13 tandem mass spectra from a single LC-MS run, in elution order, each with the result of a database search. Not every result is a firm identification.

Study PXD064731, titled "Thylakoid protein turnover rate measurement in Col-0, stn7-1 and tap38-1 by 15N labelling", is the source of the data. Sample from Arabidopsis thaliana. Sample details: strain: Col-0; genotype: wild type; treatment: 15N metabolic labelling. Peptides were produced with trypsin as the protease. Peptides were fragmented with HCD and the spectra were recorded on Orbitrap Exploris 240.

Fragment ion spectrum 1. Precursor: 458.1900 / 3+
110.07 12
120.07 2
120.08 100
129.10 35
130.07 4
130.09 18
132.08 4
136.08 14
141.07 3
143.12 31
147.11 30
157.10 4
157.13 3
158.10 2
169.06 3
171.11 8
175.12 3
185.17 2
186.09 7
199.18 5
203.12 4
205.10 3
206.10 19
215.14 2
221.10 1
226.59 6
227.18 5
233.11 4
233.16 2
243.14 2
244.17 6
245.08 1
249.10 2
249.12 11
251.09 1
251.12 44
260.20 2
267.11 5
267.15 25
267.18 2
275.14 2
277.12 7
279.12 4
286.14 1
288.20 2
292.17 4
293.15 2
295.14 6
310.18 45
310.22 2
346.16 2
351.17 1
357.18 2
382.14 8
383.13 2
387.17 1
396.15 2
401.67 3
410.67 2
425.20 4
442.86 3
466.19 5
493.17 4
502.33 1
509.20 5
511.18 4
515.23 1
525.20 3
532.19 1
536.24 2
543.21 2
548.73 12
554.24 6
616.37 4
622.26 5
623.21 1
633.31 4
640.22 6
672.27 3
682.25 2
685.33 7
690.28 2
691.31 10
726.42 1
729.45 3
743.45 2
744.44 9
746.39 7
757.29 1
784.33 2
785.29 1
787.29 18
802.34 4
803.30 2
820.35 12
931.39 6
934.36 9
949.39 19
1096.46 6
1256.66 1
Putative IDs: no peptide assigned

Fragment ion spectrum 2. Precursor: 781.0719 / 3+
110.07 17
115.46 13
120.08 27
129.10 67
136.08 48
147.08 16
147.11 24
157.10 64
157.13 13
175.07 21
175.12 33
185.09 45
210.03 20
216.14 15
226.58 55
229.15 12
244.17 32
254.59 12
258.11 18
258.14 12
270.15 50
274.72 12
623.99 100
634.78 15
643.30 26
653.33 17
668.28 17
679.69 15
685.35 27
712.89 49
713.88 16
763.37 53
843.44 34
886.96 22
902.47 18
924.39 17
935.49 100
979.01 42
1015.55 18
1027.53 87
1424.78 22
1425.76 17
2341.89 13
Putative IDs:
1. SSLPSPSSSSPPLSKEEAINQAK	probable, 90%
Marked peaks: 129.10 = y1-H2O, 147.08 = a2, 147.11 = y1, 175.07 = b2, 270.15 = b3-H2O, 685.35 = y20+++, 712.89 = y13++, 843.44 = y16++, 886.96 = y17++, 902.47 = y8, 935.49 = y18++, 979.01 = y19++, 1027.53 = y20++, 1424.78 = y13

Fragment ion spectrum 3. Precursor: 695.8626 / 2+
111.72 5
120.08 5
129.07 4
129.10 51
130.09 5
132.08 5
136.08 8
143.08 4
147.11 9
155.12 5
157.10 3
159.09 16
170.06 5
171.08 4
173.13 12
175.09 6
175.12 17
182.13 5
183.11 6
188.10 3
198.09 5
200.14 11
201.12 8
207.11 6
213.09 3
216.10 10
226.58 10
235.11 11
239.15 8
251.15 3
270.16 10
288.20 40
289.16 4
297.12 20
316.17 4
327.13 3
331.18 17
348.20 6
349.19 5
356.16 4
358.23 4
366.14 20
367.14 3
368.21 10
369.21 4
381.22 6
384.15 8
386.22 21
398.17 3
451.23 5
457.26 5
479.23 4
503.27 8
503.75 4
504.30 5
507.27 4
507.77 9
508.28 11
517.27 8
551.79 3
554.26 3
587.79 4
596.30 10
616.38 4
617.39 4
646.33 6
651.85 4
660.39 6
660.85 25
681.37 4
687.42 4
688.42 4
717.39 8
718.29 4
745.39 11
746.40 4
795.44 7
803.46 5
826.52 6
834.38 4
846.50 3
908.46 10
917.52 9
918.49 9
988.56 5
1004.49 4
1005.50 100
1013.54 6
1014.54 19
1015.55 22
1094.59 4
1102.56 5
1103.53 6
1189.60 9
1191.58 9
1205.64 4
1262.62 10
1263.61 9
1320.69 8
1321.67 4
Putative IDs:
1. KAWPYVQ(+0.98)NDLR	probable, 95%
Marked peaks: 136.08 = Y immonium, 159.09 = W immonium, 175.12 = y1, 182.13 = b2-H2O, 183.11 = b2-NH3, 200.14 = b2, 288.20 = y2, 358.23 = a3, 368.21 = b3-H2O, 386.22 = b3, 517.27 = y4, 587.79 = y9-NH3++, 596.30 = y9++, 646.33 = b5, 745.39 = y6, 908.46 = y7, 1005.50 = y8, 1103.53 = b9, 1191.58 = y9, 1262.62 = y10

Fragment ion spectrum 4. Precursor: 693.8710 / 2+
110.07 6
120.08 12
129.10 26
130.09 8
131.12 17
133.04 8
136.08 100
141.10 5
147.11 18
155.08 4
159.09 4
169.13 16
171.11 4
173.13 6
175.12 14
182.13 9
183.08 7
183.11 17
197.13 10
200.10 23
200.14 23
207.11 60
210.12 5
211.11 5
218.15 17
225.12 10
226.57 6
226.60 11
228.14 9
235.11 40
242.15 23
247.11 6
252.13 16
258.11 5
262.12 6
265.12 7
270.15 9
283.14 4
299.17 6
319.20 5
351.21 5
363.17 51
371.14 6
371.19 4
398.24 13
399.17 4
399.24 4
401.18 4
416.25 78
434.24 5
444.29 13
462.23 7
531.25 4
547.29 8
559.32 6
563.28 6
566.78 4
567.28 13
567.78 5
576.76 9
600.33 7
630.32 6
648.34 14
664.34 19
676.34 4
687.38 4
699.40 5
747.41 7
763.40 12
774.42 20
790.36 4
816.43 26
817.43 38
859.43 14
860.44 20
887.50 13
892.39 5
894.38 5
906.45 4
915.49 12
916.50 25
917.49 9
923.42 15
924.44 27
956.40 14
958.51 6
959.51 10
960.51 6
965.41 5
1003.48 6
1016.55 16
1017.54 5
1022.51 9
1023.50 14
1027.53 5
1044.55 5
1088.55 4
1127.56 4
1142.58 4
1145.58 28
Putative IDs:
1. LQEELSQN(+0.98)GIVR	probable, 90%
Marked peaks: 175.12 = y1, 225.12 = b2-NH3, 242.15 = b2, 371.19 = b3, 444.29 = y4, 559.32 = y5, 687.38 = y6, 774.42 = y7, 887.50 = y8, 1016.55 = y9, 1127.56 = y10-H2O, 1145.58 = y10

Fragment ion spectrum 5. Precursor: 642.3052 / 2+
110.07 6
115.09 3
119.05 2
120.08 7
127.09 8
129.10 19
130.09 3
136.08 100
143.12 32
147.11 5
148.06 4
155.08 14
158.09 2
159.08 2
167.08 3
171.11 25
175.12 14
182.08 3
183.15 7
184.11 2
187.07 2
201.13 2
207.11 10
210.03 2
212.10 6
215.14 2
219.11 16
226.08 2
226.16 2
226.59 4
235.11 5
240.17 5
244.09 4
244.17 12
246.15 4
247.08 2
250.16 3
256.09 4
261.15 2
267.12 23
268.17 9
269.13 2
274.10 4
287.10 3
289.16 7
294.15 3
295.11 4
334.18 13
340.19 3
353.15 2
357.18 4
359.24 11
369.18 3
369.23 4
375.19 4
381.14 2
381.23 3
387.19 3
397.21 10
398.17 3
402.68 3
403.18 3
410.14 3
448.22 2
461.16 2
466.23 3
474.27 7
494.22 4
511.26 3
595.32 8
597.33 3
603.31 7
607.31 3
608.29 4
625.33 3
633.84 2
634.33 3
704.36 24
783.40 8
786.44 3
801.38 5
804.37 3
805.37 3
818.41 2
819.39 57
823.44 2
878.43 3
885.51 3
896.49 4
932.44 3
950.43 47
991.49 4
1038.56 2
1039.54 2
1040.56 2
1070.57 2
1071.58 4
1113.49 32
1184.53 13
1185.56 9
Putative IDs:
1. VAYMDTQ(+0.98)DIAR	secure, 99%
Marked peaks: 136.08 = Y immonium, 143.12 = a2, 158.09 = y1-NH3, 171.11 = b2, 175.12 = y1, 207.11 = int. AY-CO, 235.11 = int. AY, 246.15 = y2, 247.08 = int. MD, 267.12 = int. YM-CO, 295.11 = int. YM, 334.18 = b3, 359.24 = y3, 410.14 = int. YMD, 474.27 = y4, 603.31 = y5, 704.36 = y6, 801.38 = y7-H2O, 819.39 = y7, 950.43 = y8, 1113.49 = y9, 1184.53 = y10

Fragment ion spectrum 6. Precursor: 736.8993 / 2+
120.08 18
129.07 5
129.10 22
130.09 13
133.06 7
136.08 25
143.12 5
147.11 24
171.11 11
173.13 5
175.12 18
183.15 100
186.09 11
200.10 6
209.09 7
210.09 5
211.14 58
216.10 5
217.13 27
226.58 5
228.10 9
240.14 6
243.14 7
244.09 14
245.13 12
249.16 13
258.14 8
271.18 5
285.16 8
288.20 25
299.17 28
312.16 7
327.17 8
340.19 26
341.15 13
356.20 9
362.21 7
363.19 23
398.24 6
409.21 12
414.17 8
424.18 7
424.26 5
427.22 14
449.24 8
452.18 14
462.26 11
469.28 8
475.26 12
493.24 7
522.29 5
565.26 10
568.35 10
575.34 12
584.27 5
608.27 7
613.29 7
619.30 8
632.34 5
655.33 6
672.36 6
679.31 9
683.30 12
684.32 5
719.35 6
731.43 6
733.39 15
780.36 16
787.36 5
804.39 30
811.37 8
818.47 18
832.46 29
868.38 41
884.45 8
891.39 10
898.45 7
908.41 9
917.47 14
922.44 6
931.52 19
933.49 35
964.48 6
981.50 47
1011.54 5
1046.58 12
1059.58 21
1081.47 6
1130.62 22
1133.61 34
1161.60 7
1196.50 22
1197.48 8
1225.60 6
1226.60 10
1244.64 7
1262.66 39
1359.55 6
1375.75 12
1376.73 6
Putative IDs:
1. PLESIDSGVLVSEK	secure, 99%
Marked peaks: 129.10 = y1-H2O, 130.09 = y1-NH3, 147.11 = y1, 183.15 = a2, 211.14 = b2, 258.14 = y2-H2O, 340.19 = b3, 363.19 = y3, 409.21 = b4-H2O, 427.22 = b4, 462.26 = y4, 522.29 = b5-H2O, 575.34 = y5, 655.33 = b6, 731.43 = y7, 818.47 = y8, 898.45 = b9, 933.49 = y9, 1011.54 = b10, 1046.58 = y10, 1133.61 = y11, 1244.64 = y12-H2O, 1262.66 = y12, 1375.75 = y13

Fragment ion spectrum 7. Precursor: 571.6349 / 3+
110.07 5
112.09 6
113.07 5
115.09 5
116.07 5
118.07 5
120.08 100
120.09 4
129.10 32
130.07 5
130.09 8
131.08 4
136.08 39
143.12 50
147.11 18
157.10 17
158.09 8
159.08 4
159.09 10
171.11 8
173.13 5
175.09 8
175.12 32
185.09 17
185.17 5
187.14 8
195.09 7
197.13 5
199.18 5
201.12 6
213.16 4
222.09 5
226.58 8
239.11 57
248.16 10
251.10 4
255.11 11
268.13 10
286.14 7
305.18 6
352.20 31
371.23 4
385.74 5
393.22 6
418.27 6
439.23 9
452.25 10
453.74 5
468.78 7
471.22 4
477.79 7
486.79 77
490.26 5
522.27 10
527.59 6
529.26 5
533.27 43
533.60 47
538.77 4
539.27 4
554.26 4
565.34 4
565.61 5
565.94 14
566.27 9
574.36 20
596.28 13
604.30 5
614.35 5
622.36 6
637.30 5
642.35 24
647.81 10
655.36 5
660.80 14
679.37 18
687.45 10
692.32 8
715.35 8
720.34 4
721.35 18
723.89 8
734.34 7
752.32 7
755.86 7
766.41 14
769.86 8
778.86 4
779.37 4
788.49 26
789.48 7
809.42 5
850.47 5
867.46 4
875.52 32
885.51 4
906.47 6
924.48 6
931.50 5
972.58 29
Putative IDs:
1. KVEDGIFGTSGGIGFTK	secure, 98%
Marked peaks: 116.07 = y2-NH3++, 120.08 = F immonium, 129.10 = y1-H2O, 130.09 = y1-NH3, 147.11 = y1, 248.16 = y2, 286.14 = int. DGI, 452.25 = y4, 453.74 = y10-H2O++, 529.26 = b5, 565.34 = y5, 566.27 = b12-NH3++, 614.35 = a6, 622.36 = y6, 642.35 = b6, 679.37 = y7, 766.41 = y8, 867.46 = y9, 906.47 = y10-H2O, 924.48 = y10

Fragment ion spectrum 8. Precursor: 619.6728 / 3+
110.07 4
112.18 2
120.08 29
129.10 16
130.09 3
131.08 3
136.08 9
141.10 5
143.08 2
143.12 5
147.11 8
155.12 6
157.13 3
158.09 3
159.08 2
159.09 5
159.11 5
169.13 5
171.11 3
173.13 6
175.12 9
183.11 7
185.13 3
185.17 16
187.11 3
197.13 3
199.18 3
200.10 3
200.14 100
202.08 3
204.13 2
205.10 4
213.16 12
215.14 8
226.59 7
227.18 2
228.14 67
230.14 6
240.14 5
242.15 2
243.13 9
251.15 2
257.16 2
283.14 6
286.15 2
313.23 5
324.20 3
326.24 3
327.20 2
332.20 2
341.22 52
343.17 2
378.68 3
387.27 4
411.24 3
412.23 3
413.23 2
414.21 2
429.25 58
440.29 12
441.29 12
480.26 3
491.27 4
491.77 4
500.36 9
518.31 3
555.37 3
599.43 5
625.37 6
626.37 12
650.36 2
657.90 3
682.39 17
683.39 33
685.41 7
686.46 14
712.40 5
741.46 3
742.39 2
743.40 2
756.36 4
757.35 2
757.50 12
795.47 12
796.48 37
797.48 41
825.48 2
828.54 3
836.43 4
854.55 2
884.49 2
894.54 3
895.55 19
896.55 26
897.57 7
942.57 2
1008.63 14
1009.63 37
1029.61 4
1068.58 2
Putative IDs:
1. IEAQENAASNAASVILVR as its M+1 isotope	probable, 90%
Marked peaks: 158.09 = y1-NH3, 175.12 = y1, 215.14 = a2, 243.13 = b2, 257.16 = y2-NH3, 387.27 = y3, 500.36 = y4, 599.43 = y5, 686.46 = y6, 756.36 = b7, 757.50 = y7, 828.54 = y8, 1029.61 = y10

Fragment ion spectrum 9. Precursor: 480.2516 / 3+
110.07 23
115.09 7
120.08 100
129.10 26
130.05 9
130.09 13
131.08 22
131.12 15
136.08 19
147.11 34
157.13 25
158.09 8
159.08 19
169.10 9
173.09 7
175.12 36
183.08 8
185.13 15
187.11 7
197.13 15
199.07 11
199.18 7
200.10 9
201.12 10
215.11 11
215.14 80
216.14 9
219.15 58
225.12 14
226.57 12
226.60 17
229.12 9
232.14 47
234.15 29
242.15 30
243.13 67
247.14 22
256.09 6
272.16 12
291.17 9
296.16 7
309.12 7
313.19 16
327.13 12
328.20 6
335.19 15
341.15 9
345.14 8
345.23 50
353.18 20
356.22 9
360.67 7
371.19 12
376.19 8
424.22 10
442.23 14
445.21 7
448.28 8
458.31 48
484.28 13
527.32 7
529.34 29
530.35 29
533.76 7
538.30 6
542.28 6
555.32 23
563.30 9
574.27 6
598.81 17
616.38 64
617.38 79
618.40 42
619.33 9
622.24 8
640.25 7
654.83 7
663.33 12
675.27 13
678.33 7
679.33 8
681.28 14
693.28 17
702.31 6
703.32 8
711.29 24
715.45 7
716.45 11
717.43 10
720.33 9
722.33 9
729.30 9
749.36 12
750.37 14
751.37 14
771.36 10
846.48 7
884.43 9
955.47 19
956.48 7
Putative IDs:
1. LEIQAIADDITSK plus a sodium ion in place of a proton (+21.982 Da), site not determined	probable, 90%
Marked peaks: 129.10 = y1-H2O, 130.09 = y1-NH3, 147.11 = y1, 215.14 = a2, 225.12 = b2-H2O, 234.15 = y2, 243.13 = b2, 313.19 = int. IQA, 335.19 = y3, 353.18 = int. EIQ-H2O, 356.22 = b3, 371.19 = int. EIQ, 442.23 = int. EIQA, 448.28 = y4, 484.28 = b4, 527.32 = a5, 533.76 = y10-NH3++, 542.28 = y10++, 555.32 = b5, 563.30 = y5, 598.81 = y11++, 654.83 = y12-NH3++, 663.33 = y12++, 771.36 = y7, 884.43 = y8, 955.47 = y9

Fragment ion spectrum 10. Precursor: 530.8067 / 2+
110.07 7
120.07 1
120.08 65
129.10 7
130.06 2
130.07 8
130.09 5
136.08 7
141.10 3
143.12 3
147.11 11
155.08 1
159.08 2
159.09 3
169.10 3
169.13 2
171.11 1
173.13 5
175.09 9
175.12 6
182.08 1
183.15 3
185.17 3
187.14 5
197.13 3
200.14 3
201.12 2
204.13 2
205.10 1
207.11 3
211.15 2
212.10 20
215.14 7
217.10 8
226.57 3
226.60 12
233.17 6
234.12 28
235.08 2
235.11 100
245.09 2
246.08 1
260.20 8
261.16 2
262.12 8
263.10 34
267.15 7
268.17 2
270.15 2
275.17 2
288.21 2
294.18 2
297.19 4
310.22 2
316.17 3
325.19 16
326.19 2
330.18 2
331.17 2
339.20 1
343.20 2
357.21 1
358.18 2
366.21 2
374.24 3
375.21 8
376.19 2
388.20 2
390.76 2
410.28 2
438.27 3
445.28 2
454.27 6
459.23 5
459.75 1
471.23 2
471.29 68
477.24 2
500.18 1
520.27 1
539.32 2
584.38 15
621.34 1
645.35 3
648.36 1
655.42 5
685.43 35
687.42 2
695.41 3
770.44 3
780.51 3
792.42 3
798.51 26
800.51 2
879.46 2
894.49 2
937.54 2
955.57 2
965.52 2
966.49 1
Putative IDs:
1. N(+0.98)FLTLPNIK	secure, 98%
Marked peaks: 120.08 = F immonium, 129.10 = y1-H2O, 130.09 = y1-NH3, 147.11 = y1, 183.15 = int. LP-CO, 187.14 = int. LT-CO, 197.13 = int. LT-H2O, 211.15 = int. LP, 212.10 = int. PN, 215.14 = int. LT, 233.17 = int. FL-CO, 235.11 = a2, 245.09 = b2-H2O, 246.08 = b2-NH3, 260.20 = y2, 261.16 = int. FL, 263.10 = b2, 325.19 = int. LPN, 357.21 = y3-NH3, 358.18 = b3-H2O, 374.24 = y3, 376.19 = b3, 390.76 = y7-H2O++, 438.27 = int. LPNI, 454.27 = y4-NH3, 471.29 = y4, 477.24 = b4, 584.38 = y5, 685.43 = y6, 780.51 = y7-H2O, 798.51 = y7

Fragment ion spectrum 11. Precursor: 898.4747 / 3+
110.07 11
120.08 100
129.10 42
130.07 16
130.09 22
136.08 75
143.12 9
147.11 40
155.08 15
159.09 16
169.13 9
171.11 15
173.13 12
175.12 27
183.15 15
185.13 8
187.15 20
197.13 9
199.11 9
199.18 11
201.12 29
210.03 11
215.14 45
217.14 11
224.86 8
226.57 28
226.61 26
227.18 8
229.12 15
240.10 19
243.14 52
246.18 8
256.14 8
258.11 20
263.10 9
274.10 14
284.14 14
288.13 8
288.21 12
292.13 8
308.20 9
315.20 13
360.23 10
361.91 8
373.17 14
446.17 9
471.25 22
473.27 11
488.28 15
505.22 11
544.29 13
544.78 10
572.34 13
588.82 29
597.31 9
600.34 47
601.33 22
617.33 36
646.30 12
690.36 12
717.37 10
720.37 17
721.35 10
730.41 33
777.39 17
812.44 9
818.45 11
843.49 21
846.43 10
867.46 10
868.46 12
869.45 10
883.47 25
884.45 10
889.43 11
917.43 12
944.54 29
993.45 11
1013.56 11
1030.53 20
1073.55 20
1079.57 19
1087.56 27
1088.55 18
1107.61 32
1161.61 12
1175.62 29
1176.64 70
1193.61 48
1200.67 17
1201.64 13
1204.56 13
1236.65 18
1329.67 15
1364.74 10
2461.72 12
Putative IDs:
1. KVSGEVPWFGIEQEYTLLQ(+0.98)QNVK	secure, 98%
Marked peaks: 120.08 = F immonium, 129.10 = y1-H2O, 130.09 = y1-NH3, 136.08 = Y immonium, 147.11 = y1, 159.09 = W immonium, 246.18 = y2, 315.20 = b3, 360.23 = y3, 373.17 = int. VSGE, 471.25 = y4-NH3, 488.28 = y4, 544.29 = b10++, 572.34 = a6, 600.34 = b6, 617.33 = y5, 720.37 = b13-H2O++, 730.41 = y6, 843.49 = y7, 883.47 = b8, 917.43 = b16-NH3++, 944.54 = y8, 1030.53 = b9, 1087.56 = b10, 1088.55 = y18-NH3++, 1107.61 = y9, 1161.61 = y19++, 1200.67 = b11, 1236.65 = y10, 1329.67 = b12

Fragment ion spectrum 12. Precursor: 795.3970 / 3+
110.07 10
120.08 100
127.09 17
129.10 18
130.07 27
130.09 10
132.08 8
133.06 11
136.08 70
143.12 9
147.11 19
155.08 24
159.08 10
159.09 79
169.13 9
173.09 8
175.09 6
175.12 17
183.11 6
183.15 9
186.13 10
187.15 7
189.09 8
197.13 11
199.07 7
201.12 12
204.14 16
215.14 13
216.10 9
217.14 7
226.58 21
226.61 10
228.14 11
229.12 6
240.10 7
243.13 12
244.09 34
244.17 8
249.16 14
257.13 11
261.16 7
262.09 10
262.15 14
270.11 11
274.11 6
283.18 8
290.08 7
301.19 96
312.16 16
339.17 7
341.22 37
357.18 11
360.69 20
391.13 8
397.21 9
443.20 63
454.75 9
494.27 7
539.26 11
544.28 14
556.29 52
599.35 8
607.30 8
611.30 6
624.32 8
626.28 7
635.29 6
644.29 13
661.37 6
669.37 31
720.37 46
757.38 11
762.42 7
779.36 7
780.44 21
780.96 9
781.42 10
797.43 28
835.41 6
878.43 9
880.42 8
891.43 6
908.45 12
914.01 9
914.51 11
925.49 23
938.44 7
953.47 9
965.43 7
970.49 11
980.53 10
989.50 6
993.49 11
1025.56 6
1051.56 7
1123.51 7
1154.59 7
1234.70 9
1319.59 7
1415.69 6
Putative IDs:
1. DTLGQEINVTC(+57.02)EVQQLLGN(-17.03)NR	outside chance, 20%
2. DTLGQEINVTC(+57.02)EVQQLLGNN(-17.03)R	outside chance, 20%
Same sequence; the site is what is uncertain.
Marked peaks under the best match: 175.12 = y1, 189.09 = a2, 199.07 = b2-H2O, 312.16 = b3-H2O, 339.17 = int. EIN-H2O, 357.18 = int. EIN, 391.13 = int. TC(+57.02)E, 443.20 = y4, 539.26 = y5-NH3, 556.29 = y5, 626.28 = b6-H2O, 644.29 = b6, 669.37 = y6, 757.38 = b7, 797.43 = y7, 908.45 = y8-NH3, 925.49 = y8, 953.47 = b9-NH3, 970.49 = b9

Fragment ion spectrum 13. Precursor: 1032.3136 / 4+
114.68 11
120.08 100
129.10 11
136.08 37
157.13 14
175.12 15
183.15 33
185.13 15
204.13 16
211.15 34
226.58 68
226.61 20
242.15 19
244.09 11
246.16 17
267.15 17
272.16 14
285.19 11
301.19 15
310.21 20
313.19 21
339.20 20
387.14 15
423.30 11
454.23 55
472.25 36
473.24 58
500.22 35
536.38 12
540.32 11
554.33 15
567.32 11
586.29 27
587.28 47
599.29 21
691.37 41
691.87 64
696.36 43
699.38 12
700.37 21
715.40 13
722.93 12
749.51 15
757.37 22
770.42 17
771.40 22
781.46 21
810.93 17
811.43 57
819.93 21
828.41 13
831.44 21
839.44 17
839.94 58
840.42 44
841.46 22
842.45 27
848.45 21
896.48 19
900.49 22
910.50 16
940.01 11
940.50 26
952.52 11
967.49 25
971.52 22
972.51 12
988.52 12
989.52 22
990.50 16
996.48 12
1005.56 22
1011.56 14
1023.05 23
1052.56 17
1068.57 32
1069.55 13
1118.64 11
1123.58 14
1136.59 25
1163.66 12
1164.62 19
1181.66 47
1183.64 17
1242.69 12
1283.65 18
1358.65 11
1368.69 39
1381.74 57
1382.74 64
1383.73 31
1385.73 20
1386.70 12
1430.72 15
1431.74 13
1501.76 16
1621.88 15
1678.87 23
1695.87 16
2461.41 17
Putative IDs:
1. GALAQLNIETGIPIQDIEPLVLLNVAFFFFAAINPGN(+0.98)GK	favoured, 70%
2. GALAQLNIETGIPIQDIEPLVLLNVAFFFFAAIN(+0.98)PGNGK	outside chance, 10%
Same sequence; the site is what is uncertain.
Marked peaks under the best match: 120.08 = F immonium, 129.10 = y1-H2O, 204.13 = y2, 242.15 = b3, 272.16 = int. TGI, 285.19 = a4, 310.21 = int. PLV, 313.19 = b4, 339.20 = int. PIQ, 423.30 = int. PLVL, 454.23 = int. PIQD, 473.24 = y5, 536.38 = int. PLVLL, 554.33 = b6, 567.32 = int. PIQDI, 587.28 = y6, 696.36 = int. PIQDIE, 700.37 = y7, 771.40 = y8, 781.46 = b8, 910.50 = b9, 989.52 = y10, 1011.56 = b10, 1068.57 = b11, 1136.59 = y11, 1163.66 = b12-H2O, 1164.62 = b12-NH3, 1181.66 = b12, 1283.65 = y12, 1430.72 = y13, 1501.76 = y14